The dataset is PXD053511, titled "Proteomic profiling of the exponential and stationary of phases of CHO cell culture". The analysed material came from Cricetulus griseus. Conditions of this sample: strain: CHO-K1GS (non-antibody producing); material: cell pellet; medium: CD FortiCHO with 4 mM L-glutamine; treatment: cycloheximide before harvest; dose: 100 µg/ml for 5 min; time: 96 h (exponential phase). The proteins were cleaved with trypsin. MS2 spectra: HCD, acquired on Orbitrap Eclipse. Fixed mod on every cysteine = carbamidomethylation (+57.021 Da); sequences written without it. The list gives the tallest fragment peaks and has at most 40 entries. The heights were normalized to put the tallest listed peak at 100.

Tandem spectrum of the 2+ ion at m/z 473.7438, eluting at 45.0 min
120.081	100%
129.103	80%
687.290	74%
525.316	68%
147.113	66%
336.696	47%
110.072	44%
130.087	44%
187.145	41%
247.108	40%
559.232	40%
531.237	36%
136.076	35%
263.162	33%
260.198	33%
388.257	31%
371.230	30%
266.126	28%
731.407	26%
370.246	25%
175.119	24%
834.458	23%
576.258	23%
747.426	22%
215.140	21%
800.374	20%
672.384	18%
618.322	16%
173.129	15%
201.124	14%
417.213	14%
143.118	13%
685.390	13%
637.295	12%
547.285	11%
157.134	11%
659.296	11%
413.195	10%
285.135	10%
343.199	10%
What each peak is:
H immonium	110.072
F immonium	120.081
y1-H2O	129.103
y1-NH3	130.087
Y immonium	136.076
y1	147.113
a2	247.108
y2	260.198
y4++	263.162
HQ internal	266.126
FH internal	285.135
y5++	336.696
y3-H2O	370.246
y3-NH3	371.230
y3	388.257
FHQ internal	413.195
y4	525.316
a4	531.237
b4	559.232
YFHQ internal	576.258
a5	659.296
y5	672.384
b5	687.290
b6	800.374
Interpretation: (pyro)-QYFHQLK (very strong, 99%)
Modified residues: cyclisation to pyroglutamate on the N-terminus | Bonds covered: 5 of 6 | From protein: Leucine-rich PPR motif-containing protein, mitochondrial (Lrpprc, G3GV47) | Position in protein: 605-611 | Taxon: Cricetulus griseus | Precursor neutral mass: 945.473 Da